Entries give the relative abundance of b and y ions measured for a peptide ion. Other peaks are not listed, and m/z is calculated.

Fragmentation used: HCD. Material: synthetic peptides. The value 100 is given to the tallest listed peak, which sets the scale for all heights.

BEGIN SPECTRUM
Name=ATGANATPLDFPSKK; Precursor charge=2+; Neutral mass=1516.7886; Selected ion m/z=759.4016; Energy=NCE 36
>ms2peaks
931.525 100 (y8)
459.293 90 (y4)
606.361 52 (y5)
1032.572 30 (y9)
230.114 17 (b3)
173.092 15 (b2)
721.388 15 (y6)
1217.652 13 (y11)
415.194 12 (b5)
1103.609 12 (y10)
275.208 10 (y2)
301.151 9 (b4)
147.113 8 (y1)
362.240 8 (y3)
466.266 8 (y8^2)
486.231 8 (b6)
834.472 6 (y7)
587.278 3 (b7)
1288.690 2 (y12)
1345.711 2 (y13)
END SPECTRUM

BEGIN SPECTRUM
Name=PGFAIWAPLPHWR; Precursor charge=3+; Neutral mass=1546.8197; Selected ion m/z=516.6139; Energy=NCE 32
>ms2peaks
595.310 100 (y4)
805.447 81 (y6)
373.187 30 (b4)
298.159 26 (y4^2)
743.388 26 (b7)
486.271 25 (b5)
876.484 19 (y7)
302.150 16 (b3)
403.227 16 (y6^2)
672.350 16 (b6)
155.081 11 (b2)
708.394 10 (y5)
1062.563 10 (y8)
498.257 7 (y3)
361.198 6 (y2)
175.119 5 (y1)
438.746 5 (y7^2)
249.632 3 (y3^2)
531.785 2 (y8^2)
354.701 1 (y5^2)
END SPECTRUM

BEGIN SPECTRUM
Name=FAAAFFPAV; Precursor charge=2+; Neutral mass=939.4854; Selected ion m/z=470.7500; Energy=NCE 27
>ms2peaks
286.176 100 (y3)
655.324 87 (b6)
508.255 53 (b5)
118.086 43 (y1)
219.113 24 (b2)
189.123 21 (y2)
361.187 16 (b4)
433.245 15 (y4)
290.150 13 (b3)
752.377 11 (b7)
823.414 11 (b8)
END SPECTRUM

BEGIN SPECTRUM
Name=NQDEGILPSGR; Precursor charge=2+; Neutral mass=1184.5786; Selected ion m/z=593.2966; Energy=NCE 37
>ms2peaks
416.225 100 (y4)
529.309 61 (y5)
699.415 53 (y7)
943.484 45 (y9)
828.457 33 (y8)
243.109 22 (b2)
642.393 13 (y6)
175.119 10 (y1)
358.136 10 (b3)
319.172 6 (y3)
232.140 4 (y2)
487.178 2 (b4)
544.200 2 (b5)
END SPECTRUM

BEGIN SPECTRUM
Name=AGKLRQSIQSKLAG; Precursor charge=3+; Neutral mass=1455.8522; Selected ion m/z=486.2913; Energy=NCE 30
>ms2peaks
599.357 100 (b11^2)
600.857 83 (y11^2)
655.899 58 (b12^2)
147.076 50 (y2)
544.315 42 (y10^2)
603.346 42 (y6)
475.287 33 (y5)
491.793 33 (b9^2)
535.309 33 (b10^2)
664.904 33 (y12^2)
693.415 33 (y13^2)
371.222 25 (b7^2)
427.764 25 (b8^2)
129.066 17 (b2)
257.161 17 (b3)
260.160 17 (y3)
327.706 17 (b6^2)
741.437 17 (b7)
854.521 17 (b8)
263.677 8 (b5^2)
370.245 8 (b4)
982.579 8 (b9)
END SPECTRUM

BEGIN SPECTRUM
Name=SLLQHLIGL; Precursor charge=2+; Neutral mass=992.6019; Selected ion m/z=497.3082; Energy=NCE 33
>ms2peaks
692.409 100 (b6)
189.123 99 (y2)
201.123 74 (b2)
579.325 57 (b5)
132.102 53 (y1)
793.493 39 (y7)
805.493 34 (b7)
552.350 32 (y5)
862.515 16 (b8)
680.409 15 (y6)
314.207 9 (b3)
397.250 6 (y7^2)
302.207 4 (y3)
346.708 4 (b6^2)
442.266 4 (b4)
415.292 2 (y4)
END SPECTRUM

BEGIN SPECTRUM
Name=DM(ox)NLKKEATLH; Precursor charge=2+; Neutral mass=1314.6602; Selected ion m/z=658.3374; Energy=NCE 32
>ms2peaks
156.077 100 (y1)
377.113 16 (b3)
698.383 13 (y6)
826.478 13 (y7)
263.070 12 (b2)
269.161 12 (y2)
600.824 10 (y10^2)
1160.598 8 (b10)
527.306 7 (y9^2)
490.197 6 (b4)
441.246 5 (y4)
570.288 5 (y5)
370.208 4 (y3)
939.562 3 (y8)
1047.514 3 (b9)
1053.605 3 (y9)
875.429 2 (b7)
946.466 2 (b8)
470.285 1 (y8^2)
580.803 1 (b10^2)
746.387 1 (b6)
END SPECTRUM

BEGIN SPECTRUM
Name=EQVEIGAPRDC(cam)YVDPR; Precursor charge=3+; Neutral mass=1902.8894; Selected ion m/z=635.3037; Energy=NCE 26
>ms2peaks
272.172 100 (y2)
653.304 37 (y11^2)
774.367 22 (y13^2)
823.901 19 (y14^2)
709.846 18 (y12^2)
824.415 16 (b8)
258.108 12 (b2)
589.275 7 (y9^2)
357.177 3 (b3)
486.219 3 (b4)
624.793 2 (y10^2)
599.304 1 (b5)
END SPECTRUM